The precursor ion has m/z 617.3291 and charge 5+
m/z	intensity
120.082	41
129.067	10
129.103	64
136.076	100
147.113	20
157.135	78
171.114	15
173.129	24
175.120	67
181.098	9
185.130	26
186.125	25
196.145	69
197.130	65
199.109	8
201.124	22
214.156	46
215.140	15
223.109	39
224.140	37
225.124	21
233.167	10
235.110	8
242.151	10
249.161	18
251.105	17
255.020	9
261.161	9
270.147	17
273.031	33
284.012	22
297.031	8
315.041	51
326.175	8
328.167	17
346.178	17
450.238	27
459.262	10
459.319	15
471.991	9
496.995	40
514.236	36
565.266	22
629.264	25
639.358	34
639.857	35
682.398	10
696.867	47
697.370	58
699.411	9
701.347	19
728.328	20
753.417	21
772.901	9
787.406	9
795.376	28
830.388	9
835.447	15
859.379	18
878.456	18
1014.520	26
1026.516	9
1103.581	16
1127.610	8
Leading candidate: ALGKISEGEELTVSYIDFLNVSEERKR (0.90)
Theoretical neutral mass: 3081.5982 Da
Mass error: +3.5 ppm
Share of listed intensity explained: 42%
Protein's organism: Homo sapiens
Measured neutral mass: 3081.609 Da
Assigned peaks:
120.082	41	imm. F
129.067	10	?
129.103	64	?
136.076	100	imm. Y
147.113	20	?
157.135	78	a2
171.114	15	?
173.129	24	?
175.120	67	y1
181.098	9	?
185.130	26	b2
186.125	25	?
196.145	69	?
197.130	65	?
199.109	8	?
201.124	22	?
214.156	46	a3
215.140	15	?
223.109	39	?
224.140	37	b3-18
225.124	21	?
233.167	10	b5-18^2
235.110	8	?
242.151	10	b3
249.161	18	?
251.105	17	?
255.020	9	?
261.161	9	?
270.147	17	?
273.031	33	?
284.012	22	?
297.031	8	?
315.041	51	?
326.175	8	?
328.167	17	?
346.178	17	?
450.238	27	?
459.262	10	?
459.319	15	y3
471.991	9	?
496.995	40	?
514.236	36	?
565.266	22	?
629.264	25	?
639.358	34	y10^2
639.857	35	y10^2 isotope
682.398	10	?
696.867	47	y11^2
697.370	58	y11^2 isotope
699.411	9	b7
701.347	19	?
728.328	20	?
753.417	21	y12^2
772.901	9	?
787.406	9	y6-17
795.376	28	?
830.388	9	?
835.447	15	?
859.379	18	?
878.456	18	y14^2
1014.520	26	b10
1026.516	9	?
1103.581	16	?
1127.610	8	b11

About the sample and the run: Organism of origin: Homo sapiens. Proteins were cut into peptides with trypsin. Fragmentation mode: HCD.